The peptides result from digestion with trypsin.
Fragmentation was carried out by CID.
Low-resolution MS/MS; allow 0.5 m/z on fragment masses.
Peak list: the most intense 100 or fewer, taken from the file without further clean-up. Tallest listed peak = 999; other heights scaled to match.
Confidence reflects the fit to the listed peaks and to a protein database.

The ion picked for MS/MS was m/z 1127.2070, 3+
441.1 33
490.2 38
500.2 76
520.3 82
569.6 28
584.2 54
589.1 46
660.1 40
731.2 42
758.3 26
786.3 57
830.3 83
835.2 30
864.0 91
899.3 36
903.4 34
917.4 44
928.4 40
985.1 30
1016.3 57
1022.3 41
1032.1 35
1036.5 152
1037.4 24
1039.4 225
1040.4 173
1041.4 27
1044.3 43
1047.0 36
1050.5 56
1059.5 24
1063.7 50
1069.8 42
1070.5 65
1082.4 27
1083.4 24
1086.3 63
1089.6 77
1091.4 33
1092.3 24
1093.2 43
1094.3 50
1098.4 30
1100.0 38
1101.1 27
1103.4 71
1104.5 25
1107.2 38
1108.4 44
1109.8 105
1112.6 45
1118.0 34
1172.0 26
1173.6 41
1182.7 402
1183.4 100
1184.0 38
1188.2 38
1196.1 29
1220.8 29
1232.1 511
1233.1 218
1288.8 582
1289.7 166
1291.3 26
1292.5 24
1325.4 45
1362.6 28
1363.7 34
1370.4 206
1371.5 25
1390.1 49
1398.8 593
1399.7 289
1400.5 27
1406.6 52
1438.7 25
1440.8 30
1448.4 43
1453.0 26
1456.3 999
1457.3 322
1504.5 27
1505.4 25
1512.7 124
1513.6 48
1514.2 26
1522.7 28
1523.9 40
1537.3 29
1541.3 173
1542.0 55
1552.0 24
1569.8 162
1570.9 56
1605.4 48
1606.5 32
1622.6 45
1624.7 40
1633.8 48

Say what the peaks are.
ion	m/z
y4	500.2
y9	1039.4
y9^2	520.3
y15^2	864.0
y17^2 +LE	985.1
y18^2 +C	1036.5
y19^2 +Y	1118.0
y20^2 +E	1182.7
y21^2 +V	1232.1
y22^2 +L	1288.8
y23^2 +Y	1370.4
y24^2 +G	1398.8
y25^2 +D	1456.3
y26^2 +I	1512.7
y27^2 +G	1541.3
y28^2 +G	1569.8
y29^2 +A	1605.4
y30^2 +G	1633.8
b7	584.2
b10 +GYL	917.4
y9 iso1	1040.4

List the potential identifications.
IGAGGIDGYLVEYCLEGSEEWVPANKEPVER
Confidence: 99%

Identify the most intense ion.
The m/z 1456.3 peak is y25^2, meaning the last 25 residues (DGYLVEYCLEGSEEWVPANKEPVER), charge 2+.

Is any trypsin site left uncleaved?
1 in total, after K26.

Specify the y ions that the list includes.
y4, y9, y15, y17, y18, y19, y20, y21, y22, y23, y24, y25, y26, y27, y28, y29 and y30.